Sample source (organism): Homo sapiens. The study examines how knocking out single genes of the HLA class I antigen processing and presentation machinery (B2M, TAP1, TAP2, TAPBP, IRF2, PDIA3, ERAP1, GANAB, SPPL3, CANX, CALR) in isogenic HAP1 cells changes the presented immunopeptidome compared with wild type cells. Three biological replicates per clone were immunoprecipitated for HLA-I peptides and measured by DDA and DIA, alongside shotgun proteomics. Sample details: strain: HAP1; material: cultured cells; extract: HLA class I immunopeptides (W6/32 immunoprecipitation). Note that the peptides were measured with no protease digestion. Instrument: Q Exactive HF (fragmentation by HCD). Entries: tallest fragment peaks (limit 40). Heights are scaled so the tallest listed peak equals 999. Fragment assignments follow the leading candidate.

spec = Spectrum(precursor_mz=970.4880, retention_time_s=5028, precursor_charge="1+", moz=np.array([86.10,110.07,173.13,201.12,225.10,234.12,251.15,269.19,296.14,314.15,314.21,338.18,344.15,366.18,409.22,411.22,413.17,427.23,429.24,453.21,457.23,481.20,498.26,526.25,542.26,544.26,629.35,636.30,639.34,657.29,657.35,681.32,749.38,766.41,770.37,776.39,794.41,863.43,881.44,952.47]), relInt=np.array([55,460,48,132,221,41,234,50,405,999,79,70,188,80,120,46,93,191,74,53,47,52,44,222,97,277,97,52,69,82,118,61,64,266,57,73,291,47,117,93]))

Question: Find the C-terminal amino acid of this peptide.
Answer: A, that is, alanine.

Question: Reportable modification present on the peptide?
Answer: No, there is none to report.

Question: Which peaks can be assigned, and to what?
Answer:
314.15 y3
427.23 y4
542.26 y5
657.29 y6
770.37 y7
201.12 b2
314.21 b3
429.24 b4
544.26 b5
657.35 b6
794.41 b7
881.44 b8
296.14 y3-H2O
409.22 y4-H2O
411.22 b4-H2O
526.25 b5-H2O
639.34 b6-H2O
776.39 b7-H2O
863.43 b8-H2O
173.13 a2
629.35 a6
766.41 a7
952.47 prec-H2O
225.10 HS internal
251.15 LH internal
338.18 LHS internal
344.15 LDD internal
366.18 DLH internal
453.21 DLHS internal
457.23 LLDD internal
481.20 DDLH internal
86.10 imm(L/I)
110.07 imm(H)

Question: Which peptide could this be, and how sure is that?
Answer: SLLDDLHSA
Confidence: secure, 99%